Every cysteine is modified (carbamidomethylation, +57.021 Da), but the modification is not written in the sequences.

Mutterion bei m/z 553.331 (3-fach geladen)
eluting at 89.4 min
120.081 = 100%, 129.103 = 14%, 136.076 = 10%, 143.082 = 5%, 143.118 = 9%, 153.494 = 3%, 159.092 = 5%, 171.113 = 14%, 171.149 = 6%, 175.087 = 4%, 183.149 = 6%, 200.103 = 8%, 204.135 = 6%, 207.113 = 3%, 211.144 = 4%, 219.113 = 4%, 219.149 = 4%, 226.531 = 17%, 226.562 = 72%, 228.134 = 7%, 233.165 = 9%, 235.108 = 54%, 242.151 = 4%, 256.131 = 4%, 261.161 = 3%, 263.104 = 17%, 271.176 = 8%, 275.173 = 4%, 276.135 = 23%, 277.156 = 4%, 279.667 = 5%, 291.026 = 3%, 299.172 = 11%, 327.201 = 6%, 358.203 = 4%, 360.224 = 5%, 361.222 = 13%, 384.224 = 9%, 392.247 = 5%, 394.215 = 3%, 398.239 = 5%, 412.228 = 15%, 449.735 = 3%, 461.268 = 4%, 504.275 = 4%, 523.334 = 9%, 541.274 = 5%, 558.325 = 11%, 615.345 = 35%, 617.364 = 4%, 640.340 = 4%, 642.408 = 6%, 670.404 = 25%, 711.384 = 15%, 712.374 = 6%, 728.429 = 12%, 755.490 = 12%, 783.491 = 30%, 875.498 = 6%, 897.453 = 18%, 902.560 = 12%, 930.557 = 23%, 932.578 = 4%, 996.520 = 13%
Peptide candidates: {"RPLGVFLFLGPTGVGK": "firm"}
Elemental formula: C80H128N20O18 | Matched intensity: 43% | Backbone bonds with an ion: 9 of 15 | Source protein: ATP-dependent Clp protease ATP-binding subunit (CBS1_09275, A0ABX5QTW8) | Location: 476-491 | Observed mass: 1656.971 Da | Order taken from the database: R1-V5, G13-V14, G15-K16
Explained peaks: imm. F at 120.081 | y7 at 615.345 | b7 at 783.491 | b6 at 670.404 | b8 at 930.557 | y1-18 at 129.103 | a7 at 755.490 | y8 at 728.429 | a8 at 902.560 | y6 at 558.325 | y7-18^2 at 299.172 | b5 at 523.334 | y9 at 875.498 | a6 at 642.408 | y2 at 204.135 | b7^2 at 392.247 | y4 at 360.224 | y6^2 at 279.667 | int. GPT at 256.131 | y5 at 461.268

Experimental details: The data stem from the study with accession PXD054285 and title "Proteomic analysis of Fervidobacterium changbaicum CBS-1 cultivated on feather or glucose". This one is from Fervidobacterium changbaicum. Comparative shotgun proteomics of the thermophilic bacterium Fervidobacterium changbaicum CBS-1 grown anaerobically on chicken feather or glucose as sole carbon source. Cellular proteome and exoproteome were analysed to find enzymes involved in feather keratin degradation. Experimental condition: strain: CBS-1; genome: CP026721. Digested with trypsin. The experiment used Orbitrap Exploris 480 as its mass spectrometer.